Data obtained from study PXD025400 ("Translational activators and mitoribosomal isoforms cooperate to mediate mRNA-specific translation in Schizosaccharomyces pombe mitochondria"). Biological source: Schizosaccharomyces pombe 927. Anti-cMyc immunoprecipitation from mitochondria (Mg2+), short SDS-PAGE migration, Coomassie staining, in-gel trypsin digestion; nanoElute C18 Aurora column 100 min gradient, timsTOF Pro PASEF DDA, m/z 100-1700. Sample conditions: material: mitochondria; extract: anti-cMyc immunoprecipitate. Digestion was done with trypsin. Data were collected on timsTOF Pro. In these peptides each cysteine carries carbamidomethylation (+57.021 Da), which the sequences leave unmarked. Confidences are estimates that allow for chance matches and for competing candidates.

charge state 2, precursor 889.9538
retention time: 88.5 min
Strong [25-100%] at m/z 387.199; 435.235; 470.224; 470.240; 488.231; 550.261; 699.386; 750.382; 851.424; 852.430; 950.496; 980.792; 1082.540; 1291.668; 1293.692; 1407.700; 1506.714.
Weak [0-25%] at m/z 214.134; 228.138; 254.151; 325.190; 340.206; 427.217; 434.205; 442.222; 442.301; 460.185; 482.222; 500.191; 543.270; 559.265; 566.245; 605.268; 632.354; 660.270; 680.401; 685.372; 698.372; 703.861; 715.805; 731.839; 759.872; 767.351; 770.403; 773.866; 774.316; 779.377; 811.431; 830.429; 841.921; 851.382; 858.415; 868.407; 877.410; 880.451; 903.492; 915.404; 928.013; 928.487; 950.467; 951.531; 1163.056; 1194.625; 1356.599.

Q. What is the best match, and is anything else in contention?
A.
1) GTLTDPIMVTSLDPYR (confident)

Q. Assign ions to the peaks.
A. b(3)-H2O+ at 254.151; internal LTDP at 427.217; y(3)+ at 435.235; b(5)-H2O+ at 470.224; b(5)+ at 488.231; y(4)+ at 550.261; b(7)+ at 698.372; y(12)++ at 703.861; y(6)+ at 750.382; y(7)+ at 851.424; y(15)-H2O++ at 852.430; b(9)+ at 928.487; y(8)+ at 950.496; y(10)+ at 1194.625; y(11)+ at 1291.668